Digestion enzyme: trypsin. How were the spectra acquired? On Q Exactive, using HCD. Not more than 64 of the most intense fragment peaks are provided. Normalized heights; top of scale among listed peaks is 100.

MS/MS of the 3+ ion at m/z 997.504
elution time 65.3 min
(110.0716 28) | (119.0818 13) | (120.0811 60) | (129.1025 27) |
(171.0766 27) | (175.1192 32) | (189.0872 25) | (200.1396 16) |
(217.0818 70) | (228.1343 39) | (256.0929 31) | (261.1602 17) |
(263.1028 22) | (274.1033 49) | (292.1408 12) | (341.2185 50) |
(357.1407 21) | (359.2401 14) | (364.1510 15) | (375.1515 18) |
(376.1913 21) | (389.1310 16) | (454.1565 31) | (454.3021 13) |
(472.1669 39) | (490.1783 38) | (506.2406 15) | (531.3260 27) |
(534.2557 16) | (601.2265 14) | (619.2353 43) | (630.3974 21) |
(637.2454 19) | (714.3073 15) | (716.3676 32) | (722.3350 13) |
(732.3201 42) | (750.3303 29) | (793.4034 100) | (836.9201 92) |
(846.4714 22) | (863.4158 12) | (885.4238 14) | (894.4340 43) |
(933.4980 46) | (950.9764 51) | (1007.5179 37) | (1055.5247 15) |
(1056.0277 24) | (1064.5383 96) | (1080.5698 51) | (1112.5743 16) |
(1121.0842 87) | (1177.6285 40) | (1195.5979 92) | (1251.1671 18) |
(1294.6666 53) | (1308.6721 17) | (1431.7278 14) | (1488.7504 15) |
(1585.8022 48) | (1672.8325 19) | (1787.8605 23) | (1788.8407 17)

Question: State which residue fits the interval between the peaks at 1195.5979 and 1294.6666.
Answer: The gap is 99.0687, which matches valine (V), residue mass 99.0684.

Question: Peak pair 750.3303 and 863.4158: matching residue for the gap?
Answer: Gap 113.0855: leucine or isoleucine (L/I), residue mass 113.0841.

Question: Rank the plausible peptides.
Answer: {"TDGTDFLINLIDSPGHVDFSSEVTAALR": 0.99}

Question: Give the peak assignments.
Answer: 110.07 (imm H); 120.08 (imm F); 175.12 (y(1)); 189.09 (a(2)); 200.14 (internal IN-CO); 217.08 (b(2)); 228.13 (internal IN); 256.09 (b(3)-H2O); 261.16 (internal FL); 263.10 (internal DF); 274.10 (b(3)); 292.14 (internal PGH); 341.22 (internal LIN); 357.14 (b(4)-H2O); 359.24 (y(3)); 364.15 (internal TDF); 375.15 (b(4)); 389.13 (internal DGTD); 454.30 (internal LINL); 472.17 (b(5)-H2O); 490.18 (b(5)); 506.24 (internal PGHVD); 531.33 (y(5)); 619.24 (b(6)-H2O); 630.40 (y(6)); 637.25 (b(6)); 716.37 (y(13)²⁺); 722.34 (a(7)); 732.32 (b(7)-H2O); 750.33 (b(7)); 793.40 (y(15)²⁺); 836.92 (y(16)²⁺); 846.47 (y(8)); 863.42 (b(8)); 885.42 (y(17)-H2O²⁺); 894.43 (y(17)²⁺); 933.50 (y(9)); 950.98 (y(18)²⁺); 1007.52 (y(19)²⁺); 1055.52 (y(20)-H2O²⁺); 1056.03 (y(20)-NH3²⁺); 1064.54 (y(20)²⁺); 1080.57 (y(10)); 1112.57 (y(21)-NH3²⁺); 1121.08 (y(21)²⁺); 1177.63 (y(22)²⁺); 1195.60 (y(11)); 1251.17 (y(23)²⁺); 1294.67 (y(12)); 1308.67 (y(24)²⁺); 1431.73 (y(13)); 1488.75 (y(14)); 1585.80 (y(15)); 1672.83 (y(16)); 1787.86 (y(17))

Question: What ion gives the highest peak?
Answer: At m/z 793.4034: y(15)²⁺, corresponding to the last 15 residues (PGHVDFSSEVTAALR), charge 2+.

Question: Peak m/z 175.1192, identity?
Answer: That's y(1) at m/z 175.1192, in other words the last residue (R), charge 1+.